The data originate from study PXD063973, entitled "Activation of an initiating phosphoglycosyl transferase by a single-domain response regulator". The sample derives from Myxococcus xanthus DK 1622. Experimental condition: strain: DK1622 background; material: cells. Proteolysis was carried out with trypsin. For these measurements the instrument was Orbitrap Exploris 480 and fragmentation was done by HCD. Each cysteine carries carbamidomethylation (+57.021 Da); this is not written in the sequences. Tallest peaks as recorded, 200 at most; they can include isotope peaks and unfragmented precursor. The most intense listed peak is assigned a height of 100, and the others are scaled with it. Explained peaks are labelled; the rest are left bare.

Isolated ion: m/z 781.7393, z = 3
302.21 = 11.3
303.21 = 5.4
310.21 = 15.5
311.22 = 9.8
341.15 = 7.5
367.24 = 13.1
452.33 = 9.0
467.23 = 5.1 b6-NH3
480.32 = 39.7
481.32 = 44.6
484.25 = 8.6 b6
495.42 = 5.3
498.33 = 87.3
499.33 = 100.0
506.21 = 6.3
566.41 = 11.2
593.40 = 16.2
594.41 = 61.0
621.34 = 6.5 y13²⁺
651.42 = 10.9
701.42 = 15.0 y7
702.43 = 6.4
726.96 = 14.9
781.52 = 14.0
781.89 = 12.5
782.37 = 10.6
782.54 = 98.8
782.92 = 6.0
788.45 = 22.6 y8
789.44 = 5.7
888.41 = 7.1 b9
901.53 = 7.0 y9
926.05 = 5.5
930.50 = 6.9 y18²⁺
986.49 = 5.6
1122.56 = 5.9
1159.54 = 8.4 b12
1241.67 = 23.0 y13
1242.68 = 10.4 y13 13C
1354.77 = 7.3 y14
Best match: GQVGAAPCFTIGPDALSGLAEALK [low] or GQVGAAPCFTLGPDALSGLAEALK [low]
The sequence fits with Ile and with Leu.
Precursor neutral mass: 2342.196 Da